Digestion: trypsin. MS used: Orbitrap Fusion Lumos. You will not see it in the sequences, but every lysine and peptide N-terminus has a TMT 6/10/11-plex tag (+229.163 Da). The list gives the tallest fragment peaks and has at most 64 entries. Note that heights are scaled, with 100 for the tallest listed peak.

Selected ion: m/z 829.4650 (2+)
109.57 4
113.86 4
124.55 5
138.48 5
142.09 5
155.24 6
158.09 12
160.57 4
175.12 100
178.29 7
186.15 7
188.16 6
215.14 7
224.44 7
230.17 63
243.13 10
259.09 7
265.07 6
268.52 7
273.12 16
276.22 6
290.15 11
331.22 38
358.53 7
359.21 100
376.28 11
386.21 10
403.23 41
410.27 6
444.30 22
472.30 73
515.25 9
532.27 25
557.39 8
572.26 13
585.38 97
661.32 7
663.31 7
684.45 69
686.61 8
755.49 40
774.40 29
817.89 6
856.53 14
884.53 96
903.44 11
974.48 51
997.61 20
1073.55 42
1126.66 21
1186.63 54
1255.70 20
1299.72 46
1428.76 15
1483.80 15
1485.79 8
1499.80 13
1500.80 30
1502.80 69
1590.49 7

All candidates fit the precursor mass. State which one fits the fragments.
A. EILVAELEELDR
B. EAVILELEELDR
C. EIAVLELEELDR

A.

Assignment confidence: 99%
Annotation:
y1 175.12
b1 359.21
b3 585.38
b6 884.53
b2 472.30
b4 684.45
whole tag 230.17
y10 1186.63
y8 974.48
y11 1299.72
y9 1073.55
y3 403.23
b5 755.49
a1 331.22
y6 774.40
y4 532.27
a2 444.30
b8 1126.66
b7 997.61
b9 1255.70
y2-17 273.12
b11 1483.80
a6 856.53
y1-17 158.09
y7 903.44
y2 290.15
EL internal 243.13
y3-17 386.21
y4-17 515.25
a3 557.39
EE internal 259.09
y5 661.32
EL-28 internal 215.14